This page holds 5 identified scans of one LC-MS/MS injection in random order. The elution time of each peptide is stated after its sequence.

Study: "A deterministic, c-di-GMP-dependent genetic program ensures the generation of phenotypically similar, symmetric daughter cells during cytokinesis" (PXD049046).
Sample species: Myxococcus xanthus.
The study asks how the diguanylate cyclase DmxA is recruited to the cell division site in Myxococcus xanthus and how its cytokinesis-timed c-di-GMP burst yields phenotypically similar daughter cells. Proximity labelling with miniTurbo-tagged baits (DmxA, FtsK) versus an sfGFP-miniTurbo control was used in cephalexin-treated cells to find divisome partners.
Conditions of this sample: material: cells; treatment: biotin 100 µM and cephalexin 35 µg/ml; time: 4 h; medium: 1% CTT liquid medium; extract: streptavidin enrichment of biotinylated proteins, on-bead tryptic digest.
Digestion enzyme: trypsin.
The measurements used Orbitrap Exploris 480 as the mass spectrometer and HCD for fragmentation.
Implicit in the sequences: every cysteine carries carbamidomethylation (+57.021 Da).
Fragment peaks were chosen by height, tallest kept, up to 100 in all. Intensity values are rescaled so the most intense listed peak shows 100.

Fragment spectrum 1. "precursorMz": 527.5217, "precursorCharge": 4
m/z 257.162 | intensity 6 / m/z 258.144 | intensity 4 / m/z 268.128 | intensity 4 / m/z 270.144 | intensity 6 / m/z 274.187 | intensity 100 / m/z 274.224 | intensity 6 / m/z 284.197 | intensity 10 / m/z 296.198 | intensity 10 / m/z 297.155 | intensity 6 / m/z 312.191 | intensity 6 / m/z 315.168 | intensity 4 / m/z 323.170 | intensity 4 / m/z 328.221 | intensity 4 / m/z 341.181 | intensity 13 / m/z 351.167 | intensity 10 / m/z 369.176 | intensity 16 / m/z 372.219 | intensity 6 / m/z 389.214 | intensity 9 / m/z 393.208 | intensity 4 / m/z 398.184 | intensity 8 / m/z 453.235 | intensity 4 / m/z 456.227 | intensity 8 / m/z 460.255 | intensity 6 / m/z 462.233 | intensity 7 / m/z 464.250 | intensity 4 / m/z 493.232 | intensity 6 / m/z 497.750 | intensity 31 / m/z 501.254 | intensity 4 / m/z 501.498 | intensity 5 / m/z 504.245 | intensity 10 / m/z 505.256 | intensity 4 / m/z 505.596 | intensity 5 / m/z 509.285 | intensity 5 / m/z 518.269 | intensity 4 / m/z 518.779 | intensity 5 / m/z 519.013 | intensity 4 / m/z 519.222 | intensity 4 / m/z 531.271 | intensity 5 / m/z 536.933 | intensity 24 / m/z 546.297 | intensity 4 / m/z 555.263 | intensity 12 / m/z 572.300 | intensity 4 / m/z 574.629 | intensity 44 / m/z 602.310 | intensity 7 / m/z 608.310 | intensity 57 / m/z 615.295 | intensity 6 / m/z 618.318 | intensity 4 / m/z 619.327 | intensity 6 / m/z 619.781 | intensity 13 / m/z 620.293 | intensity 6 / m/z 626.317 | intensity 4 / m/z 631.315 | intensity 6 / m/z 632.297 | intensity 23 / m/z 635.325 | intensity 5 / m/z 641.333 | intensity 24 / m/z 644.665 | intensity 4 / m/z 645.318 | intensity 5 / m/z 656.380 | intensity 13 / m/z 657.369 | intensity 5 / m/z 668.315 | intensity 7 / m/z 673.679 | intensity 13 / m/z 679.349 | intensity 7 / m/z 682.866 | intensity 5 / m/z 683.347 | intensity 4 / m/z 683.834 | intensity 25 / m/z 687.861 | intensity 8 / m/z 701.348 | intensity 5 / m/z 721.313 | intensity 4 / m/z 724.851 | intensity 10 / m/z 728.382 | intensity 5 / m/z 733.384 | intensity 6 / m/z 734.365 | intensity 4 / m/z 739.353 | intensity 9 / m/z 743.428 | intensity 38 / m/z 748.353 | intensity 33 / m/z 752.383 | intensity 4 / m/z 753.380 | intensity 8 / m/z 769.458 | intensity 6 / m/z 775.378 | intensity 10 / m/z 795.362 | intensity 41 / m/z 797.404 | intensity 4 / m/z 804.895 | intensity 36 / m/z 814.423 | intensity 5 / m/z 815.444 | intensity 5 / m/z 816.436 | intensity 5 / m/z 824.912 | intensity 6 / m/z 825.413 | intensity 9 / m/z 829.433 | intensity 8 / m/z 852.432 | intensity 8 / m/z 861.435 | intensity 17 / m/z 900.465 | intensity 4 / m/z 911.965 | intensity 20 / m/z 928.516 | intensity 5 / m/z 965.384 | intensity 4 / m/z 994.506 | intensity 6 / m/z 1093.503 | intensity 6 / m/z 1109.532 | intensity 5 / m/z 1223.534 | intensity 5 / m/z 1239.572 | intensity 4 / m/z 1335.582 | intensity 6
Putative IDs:
#1 ANVTLLEKEN[Deamidated]AKYQDDVR	confident
Matched peaks:
- 274.187: y2
- 608.310: y15 3+
- 574.629: y14 3+
- 795.362: y6
- 804.895: y13 2+
- 748.353: y12 2+
- 497.750: y8 2+
- 683.834: y11 2+
- 536.933: y13 3+
- 641.333: y16 3+
- 632.297: y5
- 911.965: y15 2+
- 861.435: y14 2+
- 369.176: b4-NH3
- 619.781: y10 2+
- 555.263: y9 2+
- 504.245: y4
- 389.214: y3
- 739.353: y12-H2O 2+
- 398.184: y6 2+
- 852.432: y14-H2O 2+
- 456.227: y11 3+
- 462.233: y7 2+
- 679.349: y17 3+
- 257.162: a3
- 297.155: internal NVT-H2O
- 994.506: y8
- 1109.532: y9
- 268.128: b3-NH3
- 315.168: internal NVT
- 258.144: internal EK
- 328.221: internal TLL
Retention time: 19.4 min

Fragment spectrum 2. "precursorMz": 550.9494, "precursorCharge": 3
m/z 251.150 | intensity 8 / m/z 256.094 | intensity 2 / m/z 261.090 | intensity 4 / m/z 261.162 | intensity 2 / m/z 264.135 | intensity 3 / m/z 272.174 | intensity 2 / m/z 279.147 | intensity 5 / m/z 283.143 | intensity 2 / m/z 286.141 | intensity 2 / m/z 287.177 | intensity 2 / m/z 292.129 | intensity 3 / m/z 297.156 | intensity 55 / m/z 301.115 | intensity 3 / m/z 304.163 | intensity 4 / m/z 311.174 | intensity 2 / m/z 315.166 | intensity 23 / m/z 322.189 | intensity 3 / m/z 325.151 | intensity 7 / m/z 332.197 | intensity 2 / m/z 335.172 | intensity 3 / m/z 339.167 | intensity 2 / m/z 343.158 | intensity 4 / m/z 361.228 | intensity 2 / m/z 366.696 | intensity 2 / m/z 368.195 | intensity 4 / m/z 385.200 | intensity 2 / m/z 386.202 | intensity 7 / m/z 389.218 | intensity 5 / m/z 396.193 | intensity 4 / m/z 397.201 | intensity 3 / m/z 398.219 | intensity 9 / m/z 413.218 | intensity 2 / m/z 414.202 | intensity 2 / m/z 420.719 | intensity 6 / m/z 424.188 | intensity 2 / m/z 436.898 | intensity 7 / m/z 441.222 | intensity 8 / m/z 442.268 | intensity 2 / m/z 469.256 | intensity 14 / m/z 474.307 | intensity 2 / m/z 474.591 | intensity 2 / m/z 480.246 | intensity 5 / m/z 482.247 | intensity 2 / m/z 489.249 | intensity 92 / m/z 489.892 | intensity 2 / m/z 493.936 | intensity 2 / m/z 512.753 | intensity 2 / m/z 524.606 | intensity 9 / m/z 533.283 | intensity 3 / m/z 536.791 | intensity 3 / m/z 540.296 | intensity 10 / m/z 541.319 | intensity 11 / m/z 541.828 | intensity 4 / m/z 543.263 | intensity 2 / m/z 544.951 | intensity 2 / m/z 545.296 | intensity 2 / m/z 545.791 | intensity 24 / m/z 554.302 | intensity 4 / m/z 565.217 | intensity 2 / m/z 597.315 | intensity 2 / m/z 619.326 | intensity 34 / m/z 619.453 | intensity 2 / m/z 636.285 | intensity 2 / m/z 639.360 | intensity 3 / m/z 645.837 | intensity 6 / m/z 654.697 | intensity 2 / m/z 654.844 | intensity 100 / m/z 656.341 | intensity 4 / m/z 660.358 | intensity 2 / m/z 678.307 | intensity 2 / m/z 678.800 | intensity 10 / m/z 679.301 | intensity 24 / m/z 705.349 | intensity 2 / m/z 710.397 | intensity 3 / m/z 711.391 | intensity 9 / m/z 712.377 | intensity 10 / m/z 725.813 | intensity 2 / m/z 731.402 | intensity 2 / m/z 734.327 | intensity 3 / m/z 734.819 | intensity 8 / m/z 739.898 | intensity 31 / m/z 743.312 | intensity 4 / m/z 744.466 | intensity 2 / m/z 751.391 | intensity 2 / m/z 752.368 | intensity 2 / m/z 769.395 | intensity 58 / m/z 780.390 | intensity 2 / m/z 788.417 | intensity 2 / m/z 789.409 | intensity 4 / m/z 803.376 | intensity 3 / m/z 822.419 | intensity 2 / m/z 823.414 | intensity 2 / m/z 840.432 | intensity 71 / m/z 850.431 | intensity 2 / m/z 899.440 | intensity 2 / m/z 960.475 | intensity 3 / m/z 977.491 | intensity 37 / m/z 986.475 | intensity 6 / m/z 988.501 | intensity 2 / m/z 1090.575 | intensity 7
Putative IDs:
#1 GDGLAFIHAGGTLHER	confident
Matched peaks:
- 654.844: y12 2+
- 489.249: y9 2+
- 840.432: y8
- 769.395: y7
- 977.491: y9
- 619.326: y11 2+
- 739.898: y14 2+
- 545.791: y10 2+
- 315.166: a4
- 469.256: internal AFIH
- 712.377: y6
- 711.391: y13 2+
- 398.219: internal FIH
- 251.150: internal IH
- 441.222: y3
- 325.151: b4-H2O
- 386.202: a5
- 1090.575: y10
- 645.837: y12-H2O 2+
- 420.719: y8 2+
- 389.218: internal GLAF
- 480.246: y9-H2O 2+
- 343.158: b4
- 304.163: y2
- 396.193: b5-H2O
- 554.302: y4
- 656.341: b7-H2O
- 397.201: b8-H2O 2+
- 536.791: y10-H2O 2+
- 322.189: internal IHA
- 960.475: y9-NH3
- 286.141: internal DGL
- 332.197: internal LAF
- 823.414: y8-NH3
- 544.951: precursor-H2O 3+
- 543.263: b6-H2O
- 474.591: y13 3+
- 385.200: y7 2+
- 752.368: y7-NH3
- 261.162: internal FI
- 822.419: y8-H2O
- 414.202: b5
- 424.188: y3-NH3
- 751.391: y7-H2O
Retention time: 24.4 min

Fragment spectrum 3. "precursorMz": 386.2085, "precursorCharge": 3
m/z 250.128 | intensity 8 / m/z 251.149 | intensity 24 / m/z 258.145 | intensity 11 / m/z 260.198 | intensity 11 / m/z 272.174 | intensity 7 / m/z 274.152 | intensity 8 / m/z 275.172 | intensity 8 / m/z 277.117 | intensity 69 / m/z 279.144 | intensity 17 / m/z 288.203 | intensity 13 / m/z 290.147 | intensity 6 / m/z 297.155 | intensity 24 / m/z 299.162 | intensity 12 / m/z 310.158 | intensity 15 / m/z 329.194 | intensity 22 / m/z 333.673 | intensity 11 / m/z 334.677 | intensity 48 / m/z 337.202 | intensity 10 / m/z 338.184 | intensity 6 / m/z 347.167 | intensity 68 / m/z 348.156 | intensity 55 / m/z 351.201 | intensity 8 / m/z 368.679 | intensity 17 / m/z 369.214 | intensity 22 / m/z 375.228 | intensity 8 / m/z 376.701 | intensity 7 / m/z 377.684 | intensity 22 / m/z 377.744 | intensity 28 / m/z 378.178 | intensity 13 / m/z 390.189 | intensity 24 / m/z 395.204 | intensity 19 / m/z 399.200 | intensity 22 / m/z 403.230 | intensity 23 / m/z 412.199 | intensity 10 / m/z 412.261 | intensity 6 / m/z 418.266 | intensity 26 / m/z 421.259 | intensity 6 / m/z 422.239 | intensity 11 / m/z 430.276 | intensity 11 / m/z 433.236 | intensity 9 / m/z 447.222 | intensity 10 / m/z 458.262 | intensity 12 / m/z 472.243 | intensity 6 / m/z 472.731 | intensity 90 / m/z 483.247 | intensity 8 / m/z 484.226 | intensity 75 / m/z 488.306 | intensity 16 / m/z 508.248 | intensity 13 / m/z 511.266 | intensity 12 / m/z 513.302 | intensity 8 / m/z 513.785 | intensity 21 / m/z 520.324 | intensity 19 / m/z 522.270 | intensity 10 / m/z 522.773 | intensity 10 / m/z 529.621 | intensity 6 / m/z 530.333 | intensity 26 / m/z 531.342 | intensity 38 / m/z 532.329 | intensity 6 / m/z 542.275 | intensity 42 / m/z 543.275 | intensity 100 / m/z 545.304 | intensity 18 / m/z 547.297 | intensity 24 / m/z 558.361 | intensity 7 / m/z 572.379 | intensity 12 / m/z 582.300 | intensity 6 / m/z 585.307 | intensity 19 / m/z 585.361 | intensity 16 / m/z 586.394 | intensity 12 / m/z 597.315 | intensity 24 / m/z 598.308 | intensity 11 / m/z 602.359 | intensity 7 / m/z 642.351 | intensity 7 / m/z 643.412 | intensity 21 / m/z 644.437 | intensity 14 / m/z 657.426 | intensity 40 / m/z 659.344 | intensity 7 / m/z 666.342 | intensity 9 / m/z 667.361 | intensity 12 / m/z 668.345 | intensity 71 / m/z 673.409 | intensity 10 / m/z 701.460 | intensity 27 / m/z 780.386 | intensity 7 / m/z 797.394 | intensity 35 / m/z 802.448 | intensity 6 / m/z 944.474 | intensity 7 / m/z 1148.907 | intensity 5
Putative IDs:
#1 LVFEAIHN[Deamidated]GR	probable
Matched peaks:
- 472.731: y8 2+
- 484.226: y4
- 668.345: y6
- 347.167: y3
- 348.156: internal FEA
- 334.677: y6 2+
- 797.394: y7
- 390.189: y7-H2O 2+
- 597.315: y5
- 399.200: y7 2+
- 299.162: y5 2+
- 522.773: y9 2+ 13C
- 522.270: y9 2+
- 447.222: internal VFEA
- 483.247: b9-NH3 2+
- 944.474: y8
Retention time: 19.4 min

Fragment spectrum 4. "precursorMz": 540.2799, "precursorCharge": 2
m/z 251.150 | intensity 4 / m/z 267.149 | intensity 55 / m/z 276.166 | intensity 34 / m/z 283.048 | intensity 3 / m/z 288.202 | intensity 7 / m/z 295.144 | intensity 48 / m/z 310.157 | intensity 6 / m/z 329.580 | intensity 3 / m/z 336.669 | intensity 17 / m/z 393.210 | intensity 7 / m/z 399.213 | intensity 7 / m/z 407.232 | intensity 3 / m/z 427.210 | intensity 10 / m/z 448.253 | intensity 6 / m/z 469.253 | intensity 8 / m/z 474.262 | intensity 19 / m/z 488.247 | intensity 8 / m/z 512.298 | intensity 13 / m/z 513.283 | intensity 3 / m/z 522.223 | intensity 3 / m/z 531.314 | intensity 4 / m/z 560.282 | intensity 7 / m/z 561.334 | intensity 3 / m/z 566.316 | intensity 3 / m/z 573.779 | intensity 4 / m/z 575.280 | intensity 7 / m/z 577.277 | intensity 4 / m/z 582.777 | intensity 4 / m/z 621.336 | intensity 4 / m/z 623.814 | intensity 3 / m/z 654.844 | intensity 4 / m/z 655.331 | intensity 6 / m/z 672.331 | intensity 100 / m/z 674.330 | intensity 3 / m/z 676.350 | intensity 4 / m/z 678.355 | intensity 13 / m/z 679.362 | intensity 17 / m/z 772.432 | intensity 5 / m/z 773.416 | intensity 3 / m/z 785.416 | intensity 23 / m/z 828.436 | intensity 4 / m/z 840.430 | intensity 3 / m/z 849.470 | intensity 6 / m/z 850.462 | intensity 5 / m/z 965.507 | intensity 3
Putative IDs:
#1 FFLPSPDTR	confident
Matched peaks:
- 672.331: y6
- 267.149: a2
- 295.144: b2
- 276.166: y2
- 785.416: y7
- 336.669: y6 2+
- 488.247: y4
- 575.280: y5
- 393.210: y7 2+
Retention time: 24.7 min

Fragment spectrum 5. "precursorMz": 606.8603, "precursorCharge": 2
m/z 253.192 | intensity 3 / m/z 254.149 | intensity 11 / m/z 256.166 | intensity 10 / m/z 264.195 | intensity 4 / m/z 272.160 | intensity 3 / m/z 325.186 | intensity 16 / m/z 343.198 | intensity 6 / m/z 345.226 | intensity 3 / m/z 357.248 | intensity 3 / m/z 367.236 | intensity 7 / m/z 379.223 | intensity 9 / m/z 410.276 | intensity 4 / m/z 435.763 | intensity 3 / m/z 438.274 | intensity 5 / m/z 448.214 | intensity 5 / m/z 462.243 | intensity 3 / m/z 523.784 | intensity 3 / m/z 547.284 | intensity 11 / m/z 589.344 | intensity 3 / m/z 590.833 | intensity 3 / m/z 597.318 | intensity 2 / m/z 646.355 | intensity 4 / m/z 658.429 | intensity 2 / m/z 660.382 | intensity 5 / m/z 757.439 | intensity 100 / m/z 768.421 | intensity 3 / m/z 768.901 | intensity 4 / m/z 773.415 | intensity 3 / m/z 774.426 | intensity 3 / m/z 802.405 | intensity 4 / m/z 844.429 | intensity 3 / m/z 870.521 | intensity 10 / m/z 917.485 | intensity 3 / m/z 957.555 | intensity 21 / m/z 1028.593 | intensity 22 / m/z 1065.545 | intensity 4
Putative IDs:
#1 ALASLPAMLGIR	confident
Matched peaks:
- 757.439: y7
- 1028.593: y10
- 957.555: y9
- 325.186: b4-H2O
- 254.149: internal LAS-H2O
- 256.166: b3
- 870.521: y8
- 379.223: y7 2+
- 343.198: b4
- 438.274: b5-H2O
- 660.382: y6
- 435.763: y8 2+
- 345.226: y3
- 272.160: internal LAS
- 589.344: y5
Retention time: 34.2 min